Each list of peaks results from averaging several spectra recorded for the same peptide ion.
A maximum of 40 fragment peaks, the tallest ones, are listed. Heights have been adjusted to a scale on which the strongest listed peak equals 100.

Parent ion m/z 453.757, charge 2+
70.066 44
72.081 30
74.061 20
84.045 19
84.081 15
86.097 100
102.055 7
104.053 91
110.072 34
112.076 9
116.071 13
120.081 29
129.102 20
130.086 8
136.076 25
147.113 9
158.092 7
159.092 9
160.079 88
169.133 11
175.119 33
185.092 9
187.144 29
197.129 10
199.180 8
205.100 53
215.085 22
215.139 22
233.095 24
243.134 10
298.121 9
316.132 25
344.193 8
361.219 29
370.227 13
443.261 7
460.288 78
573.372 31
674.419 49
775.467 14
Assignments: 72.081 -> immonium V, 74.061 -> immonium T, 86.097 -> immonium L/I, 104.053 -> immonium M, 158.092 -> y(1)-NH3, 175.119 -> y(1), 187.144 -> int TI-CO, 197.129 -> int TI-H2O, 205.100 -> a(2), 215.085 -> b(2)-H2O, 215.139 -> int TI, 233.095 -> b(2), 316.132 -> b(3)-H2O, 344.193 -> y(3)-NH3, 361.219 -> y(3), 443.261 -> y(4)-NH3, 460.288 -> y(4), 573.372 -> y(5), 674.419 -> y(6), 775.467 -> y(7)
Putative IDs:
1. MTTIVSVR: 99%
Modified residues: none | Formula: C38H71N11O12S | Intensity explained: 64% | Bonds covered: 6 of 7 | Stretches of unproven order: S6-V7

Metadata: organism=Escherichia coli. Fragmentation was done with HCD.